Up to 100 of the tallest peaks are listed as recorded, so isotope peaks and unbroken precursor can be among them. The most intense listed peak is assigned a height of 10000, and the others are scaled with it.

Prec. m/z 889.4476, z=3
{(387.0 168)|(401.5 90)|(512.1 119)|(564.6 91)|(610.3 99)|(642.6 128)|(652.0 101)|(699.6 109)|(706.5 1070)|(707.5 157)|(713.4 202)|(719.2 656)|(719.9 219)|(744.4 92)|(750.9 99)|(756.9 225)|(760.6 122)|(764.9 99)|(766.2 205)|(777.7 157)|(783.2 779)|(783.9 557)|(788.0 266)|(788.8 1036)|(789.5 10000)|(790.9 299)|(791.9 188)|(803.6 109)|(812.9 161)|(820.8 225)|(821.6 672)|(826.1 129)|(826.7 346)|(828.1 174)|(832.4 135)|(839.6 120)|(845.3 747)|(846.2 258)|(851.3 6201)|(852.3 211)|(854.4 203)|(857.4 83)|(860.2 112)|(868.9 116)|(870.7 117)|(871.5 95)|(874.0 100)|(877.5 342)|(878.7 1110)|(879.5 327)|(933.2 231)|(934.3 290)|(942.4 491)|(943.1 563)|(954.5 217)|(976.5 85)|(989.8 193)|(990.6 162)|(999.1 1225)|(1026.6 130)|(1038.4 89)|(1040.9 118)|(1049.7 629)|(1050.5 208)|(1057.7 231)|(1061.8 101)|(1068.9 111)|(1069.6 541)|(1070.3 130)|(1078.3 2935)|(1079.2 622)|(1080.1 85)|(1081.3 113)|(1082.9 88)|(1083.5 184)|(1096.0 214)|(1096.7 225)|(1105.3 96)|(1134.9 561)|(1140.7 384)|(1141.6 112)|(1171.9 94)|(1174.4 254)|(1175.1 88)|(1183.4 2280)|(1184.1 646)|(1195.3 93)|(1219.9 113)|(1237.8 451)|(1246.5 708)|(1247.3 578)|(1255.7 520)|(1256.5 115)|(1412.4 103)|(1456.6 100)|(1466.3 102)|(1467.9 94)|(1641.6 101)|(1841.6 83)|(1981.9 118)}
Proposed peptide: DGEPIGTLKDNDSIIFFNFRPDR
ID confidence: almost certain
Calculated monoisotopic mass: 2665.3136 Da; Backbone bonds with an ion: 9 of 22; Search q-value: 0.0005; Protein: 2,3-bisphosphoglycerate-independent phosphoglycerate mutase (gpmI, A0A2T5IN72); Organism: Trichococcus patagoniensis; Observed mass: 2665.321 Da; Order taken from the database: G2-E3, L8-K9, D10-D12, S13-D22
Annotated peaks:
m/z 706.5: y11++
m/z 756.9: y19+++
m/z 789.5: y20+++
m/z 851.3: y22+++
m/z 878.7: y14++
m/z 999.1: y16++
m/z 1049.7: y17++
m/z 1078.3: y18++
m/z 1134.9: y19++
m/z 1183.4: y20++
m/z 1246.5: b22++
m/z 1255.7: b12+
m/z 1256.5: b12+ iso1

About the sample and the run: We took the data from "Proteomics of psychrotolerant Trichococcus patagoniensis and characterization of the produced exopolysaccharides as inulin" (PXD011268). The sample is from Trichococcus patagoniensis. Sample conditions: strain: DSM 18806T; material: cells; treatment: growth at 30 °C; extract: French press lysate, in-gel tryptic digest; fraction: gel slice b. Proteolysis: trypsin. The instrument in this experiment was LTQ Orbitrap; ions were fragmented by CID. Fragment tolerance: 0.5 m/z.